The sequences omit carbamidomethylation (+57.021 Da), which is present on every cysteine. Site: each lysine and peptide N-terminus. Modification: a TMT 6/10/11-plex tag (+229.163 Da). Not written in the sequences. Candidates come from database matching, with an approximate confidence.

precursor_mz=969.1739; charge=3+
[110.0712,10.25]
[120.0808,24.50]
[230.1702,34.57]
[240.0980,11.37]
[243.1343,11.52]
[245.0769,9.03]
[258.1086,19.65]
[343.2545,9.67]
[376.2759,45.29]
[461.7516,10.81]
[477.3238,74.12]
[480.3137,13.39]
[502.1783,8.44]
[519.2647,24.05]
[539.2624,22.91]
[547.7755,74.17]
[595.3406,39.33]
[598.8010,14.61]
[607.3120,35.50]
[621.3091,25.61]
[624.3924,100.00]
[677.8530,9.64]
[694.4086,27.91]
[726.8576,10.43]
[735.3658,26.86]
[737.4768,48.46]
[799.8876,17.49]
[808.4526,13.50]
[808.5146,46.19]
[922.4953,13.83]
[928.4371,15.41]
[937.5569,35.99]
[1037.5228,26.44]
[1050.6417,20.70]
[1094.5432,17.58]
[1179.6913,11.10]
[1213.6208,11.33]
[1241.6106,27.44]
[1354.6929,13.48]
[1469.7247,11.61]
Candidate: LHDVNNDGFLDEQELEALFTK - secure
Mods: only the fixed ones
Formula: C124[13C]8H203N29[15N]2O42
Bond coverage: 20 of 20
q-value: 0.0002
Taxon: Rattus norvegicus
Neutral mass: 2904.500 Da
Assigned peaks: 110.07 is immonium H, 120.08 is immonium F, 230.17 is cleaved tag, 240.10 is int(EQ-H2O), 243.13 is int(EL), 245.08 is int(DE), 258.11 is int(EQ), 343.25 is b1, 376.28 is y1, 461.75 is b6^2, 477.32 is y2, 480.31 is b2, 502.18 is int(DEQE), 519.26 is b7^2, 539.26 is b8-NH3^2, 547.78 is b8^2, 595.34 is b3, 621.31 is b9^2, 624.39 is y3, 677.85 is b10^2, 694.41 is b4, 726.86 is b11-NH3^2, 735.37 is b11^2, 737.48 is y4, 799.89 is b12^2, 808.45 is b5, 808.51 is y5, 922.50 is b6, 928.44 is b14^2, 937.56 is y6, 1037.52 is b7, 1050.64 is y7, 1094.54 is b8, 1179.69 is y8, 1213.62 is a9, 1241.61 is b9, 1354.69 is b10, 1469.72 is b11

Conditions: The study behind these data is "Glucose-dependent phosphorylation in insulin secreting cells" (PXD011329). Organism of origin: Rattus norvegicus. The study asks how glucose stimulation changes protein phosphorylation and kinase activity over time in insulin-secreting rat beta-cells. INS-1E cells were exposed to high glucose (16.7 mM) or kept at low glucose (2.5 mM) for 5, 30 and 60 min. Samples were TMT10plex-multiplexed, so each run holds several conditions, and both phospho-enriched and non-enriched fractions were analysed. Experimental condition: strain: INS-1E; material: cell lysate; medium: Krebs-Ringer bicarbonate HEPES buffer; extract: TiO2 phosphopeptide-enriched; multiplexed conditions: high glucose 16.7 mM and low glucose 2.5 mM at 5, 30 and 60 min. Peptides were produced with trypsin as the protease. Instrument used: LTQ Orbitrap Elite.